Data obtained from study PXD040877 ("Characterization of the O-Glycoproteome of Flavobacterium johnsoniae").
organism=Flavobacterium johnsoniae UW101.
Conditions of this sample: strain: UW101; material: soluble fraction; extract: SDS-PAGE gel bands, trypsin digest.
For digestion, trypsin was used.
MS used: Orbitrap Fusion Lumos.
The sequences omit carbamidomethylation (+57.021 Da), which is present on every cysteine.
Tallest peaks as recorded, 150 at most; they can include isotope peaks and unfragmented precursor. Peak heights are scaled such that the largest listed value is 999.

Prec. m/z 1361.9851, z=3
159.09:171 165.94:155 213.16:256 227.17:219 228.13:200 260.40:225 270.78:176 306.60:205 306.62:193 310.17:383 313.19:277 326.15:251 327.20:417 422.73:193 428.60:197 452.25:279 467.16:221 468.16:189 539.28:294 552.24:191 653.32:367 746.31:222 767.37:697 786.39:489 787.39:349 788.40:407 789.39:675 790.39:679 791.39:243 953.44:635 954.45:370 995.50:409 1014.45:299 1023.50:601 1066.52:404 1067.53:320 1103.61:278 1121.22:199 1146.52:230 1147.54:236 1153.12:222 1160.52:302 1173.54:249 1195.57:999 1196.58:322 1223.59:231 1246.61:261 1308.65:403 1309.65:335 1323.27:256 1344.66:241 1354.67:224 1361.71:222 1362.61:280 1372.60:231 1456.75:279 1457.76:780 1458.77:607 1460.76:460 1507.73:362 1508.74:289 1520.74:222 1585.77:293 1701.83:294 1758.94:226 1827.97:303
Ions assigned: 310.17 is y2 | 452.25 is y4 | 539.28 is y5 | 653.32 is y6 | 767.37 is y7 | 953.44 is y8 | 1066.52 is y9 | 1195.57 is y10 | 1308.65 is y11 | 213.16 is b2 | 327.20 is b3 | 1023.50 is b10 | 995.50 is a10 | 313.19 is internal LAQ | 159.09 is immonium W | 954.45 is y8 iso1 | 1067.53 is y9 iso1 | 1309.65 is y11 iso1
Plausible peptides:
#1 LVNLGCATGHPSFVMSNSFTNQTLAQIELWNNSAAYK (90%)
Modifications: only the fixed ones
Molecular formula: C180H275N49O56S2
Theoretical neutral mass: 4082.9619 Da
Share of listed intensity explained: 35%
Cleavages seen: 12 of 36
Source protein: Adenosylhomocysteinase (ahcY, A5FJK3)
Protein positions: 350-386
Protein's organism: Flavobacterium johnsoniae
Order taken from the database: L1-V2, L4-H10, P11-Q26, Y36-K37